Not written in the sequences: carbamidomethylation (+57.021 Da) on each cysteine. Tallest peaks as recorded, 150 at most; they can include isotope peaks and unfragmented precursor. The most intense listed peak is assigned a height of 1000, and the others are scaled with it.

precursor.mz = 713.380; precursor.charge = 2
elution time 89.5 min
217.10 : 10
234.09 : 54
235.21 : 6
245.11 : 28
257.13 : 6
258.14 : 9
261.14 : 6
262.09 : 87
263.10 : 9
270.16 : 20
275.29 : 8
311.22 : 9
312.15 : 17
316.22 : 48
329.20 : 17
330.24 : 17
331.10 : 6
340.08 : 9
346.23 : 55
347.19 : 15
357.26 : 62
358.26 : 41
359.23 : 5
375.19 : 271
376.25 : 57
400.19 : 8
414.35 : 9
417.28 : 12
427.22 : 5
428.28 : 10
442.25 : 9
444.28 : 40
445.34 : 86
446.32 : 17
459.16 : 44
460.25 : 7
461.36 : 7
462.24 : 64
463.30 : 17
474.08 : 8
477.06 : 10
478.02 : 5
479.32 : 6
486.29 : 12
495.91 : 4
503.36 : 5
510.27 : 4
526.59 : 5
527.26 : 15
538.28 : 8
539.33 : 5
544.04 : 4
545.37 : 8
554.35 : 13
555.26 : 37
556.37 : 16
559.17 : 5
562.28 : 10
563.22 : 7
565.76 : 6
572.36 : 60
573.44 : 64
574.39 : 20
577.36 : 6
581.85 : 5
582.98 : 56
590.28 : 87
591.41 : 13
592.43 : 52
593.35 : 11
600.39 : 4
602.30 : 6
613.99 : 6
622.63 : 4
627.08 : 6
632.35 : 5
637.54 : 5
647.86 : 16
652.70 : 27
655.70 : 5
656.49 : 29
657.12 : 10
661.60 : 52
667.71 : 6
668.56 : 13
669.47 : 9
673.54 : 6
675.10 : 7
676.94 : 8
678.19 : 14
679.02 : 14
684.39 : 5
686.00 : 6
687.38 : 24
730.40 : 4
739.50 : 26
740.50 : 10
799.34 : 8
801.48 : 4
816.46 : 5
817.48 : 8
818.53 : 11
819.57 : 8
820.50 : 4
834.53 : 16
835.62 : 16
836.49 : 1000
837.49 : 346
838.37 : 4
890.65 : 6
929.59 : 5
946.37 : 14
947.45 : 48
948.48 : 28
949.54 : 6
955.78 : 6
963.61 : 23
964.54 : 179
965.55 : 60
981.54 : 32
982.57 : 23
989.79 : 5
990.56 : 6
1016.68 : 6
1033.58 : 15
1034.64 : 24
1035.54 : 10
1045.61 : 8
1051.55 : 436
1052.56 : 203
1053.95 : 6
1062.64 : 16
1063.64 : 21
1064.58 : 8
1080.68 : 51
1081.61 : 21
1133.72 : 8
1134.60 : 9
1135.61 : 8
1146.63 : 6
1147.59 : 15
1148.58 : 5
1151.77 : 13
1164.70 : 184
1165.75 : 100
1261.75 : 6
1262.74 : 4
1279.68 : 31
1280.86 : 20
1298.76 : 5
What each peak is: 346.23 y(3) +AQK, 445.34 y(4) +V, 592.43 y(5) +F, 739.50 y(6) +F, 836.49 y(7) +P, 964.54 y(8) +Q, 1051.55 y(9) +S, 1164.70 y(10) +L, 582.98 y(10)++, 656.49 y(11)++ +F, 262.09 b(2) +NF, 375.19 b(3) +L, 462.24 b(4) +S, 590.28 b(5) +Q, 687.38 b(6) +P, 981.54 b(8) +FF, 1080.68 b(9) +V, 1279.68 b(11) +AQ, 947.45 y(8)-NH3, 1034.64 y(9)-NH3, 245.11 b(2)-NH3, 357.26 b(3)-H2O, 444.28 b(4)-H2O, 572.36 b(5)-H2O, 963.61 b(8)-H2O, 1063.64 b(9)-NH3, 234.09 a(2), 376.25 b(3) isotope, 446.32 y(4) isotope, 463.30 b(4) isotope, 591.41 b(5) isotope, 593.35 y(5) isotope, 740.50 y(6) isotope, 837.49 y(7) isotope, 948.48 y(8)-NH3 isotope, 965.55 y(8) isotope, 982.57 b(8) isotope, 1035.54 y(9)-NH3 isotope, 1052.56 y(9) isotope, 1064.58 b(9)-NH3 isotope, 1081.61 b(9) isotope, 1165.75 y(10) isotope, 1280.86 b(11) isotope
Top hit: NFLSQPFFVAQK (very high)
PTMs: none | Formula: C69H100N16O17 | Monoisotopic mass: 1424.7452 Da | Explained intensity: 78% | Cleavages seen: 10 of 11 | Observed mass: 1424.745 Da | Order not shown by the fragments: A10-Q11

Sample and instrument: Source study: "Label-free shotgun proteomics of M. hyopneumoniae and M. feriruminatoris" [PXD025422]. The study covers Mesomycoplasma hyopneumoniae 232 and Mycoplasma feriruminatoris. Conditions of this sample: strain: 232; material: cells; medium: Hayflick medium without glucose with 0.5% sodium pyruvate; time: 48 h growth. Proteins were subjected to digestion with trypsin. Fragment spectra were generated by CID and measured on LTQ Orbitrap Velos. Fragments were measured at unit resolution, so match them within 0.5 m/z.